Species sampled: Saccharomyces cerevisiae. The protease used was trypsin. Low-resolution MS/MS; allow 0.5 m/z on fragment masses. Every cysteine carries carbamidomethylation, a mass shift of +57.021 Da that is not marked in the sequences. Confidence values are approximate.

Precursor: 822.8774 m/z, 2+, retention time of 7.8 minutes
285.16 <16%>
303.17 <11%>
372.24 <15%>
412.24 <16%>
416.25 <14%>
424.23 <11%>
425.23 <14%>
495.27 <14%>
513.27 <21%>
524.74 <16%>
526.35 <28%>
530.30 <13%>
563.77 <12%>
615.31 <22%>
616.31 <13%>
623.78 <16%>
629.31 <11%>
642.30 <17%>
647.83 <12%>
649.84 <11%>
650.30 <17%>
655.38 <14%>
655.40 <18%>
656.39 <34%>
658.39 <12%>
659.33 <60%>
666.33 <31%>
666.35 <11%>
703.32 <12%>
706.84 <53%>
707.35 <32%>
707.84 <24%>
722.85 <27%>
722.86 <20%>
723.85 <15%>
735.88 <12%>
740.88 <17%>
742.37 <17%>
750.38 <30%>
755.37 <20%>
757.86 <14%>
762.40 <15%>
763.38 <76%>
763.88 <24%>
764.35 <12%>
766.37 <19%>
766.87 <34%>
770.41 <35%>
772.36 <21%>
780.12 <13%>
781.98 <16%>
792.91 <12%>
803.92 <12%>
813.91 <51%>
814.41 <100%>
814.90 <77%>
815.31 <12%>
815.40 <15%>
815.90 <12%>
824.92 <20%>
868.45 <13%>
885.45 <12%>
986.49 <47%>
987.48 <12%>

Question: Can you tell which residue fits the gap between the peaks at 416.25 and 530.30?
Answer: The observed gap, 114.05, agrees with the residue mass of asparagine (N), 114.04.

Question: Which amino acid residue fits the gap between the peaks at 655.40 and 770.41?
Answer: The difference is 115.01, which corresponds to aspartate (D), residue mass 115.03.

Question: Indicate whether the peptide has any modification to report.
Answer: No, none.

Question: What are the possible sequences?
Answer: LSNTNETDDERHLT 99%

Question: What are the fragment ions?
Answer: {"b_13²⁺": 763.38, "b_6": 659.33, "b_12²⁺": 706.84, "p-H2O²⁺": 813.91, "y_8": 986.49, "y_6": 770.41, "y_4": 526.35, "y_12²⁺": 722.85, "y_10²⁺": 615.31, "b_5-NH3": 513.27, "y_13²⁺": 766.37, "y_5": 655.40, "b_6-NH3": 642.30, "b_7-H2O": 742.37, "b_4": 416.25, "y_7-NH3": 868.45, "b_5": 530.30, "y_8+i": 987.48, "y_7": 885.45}

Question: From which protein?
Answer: Vacuole morphology and inheritance protein 14 (VAC14, Q06708), residues 345 to 358.

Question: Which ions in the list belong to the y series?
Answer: y4, y5, y6, y7, y8, y10, y12 and y13.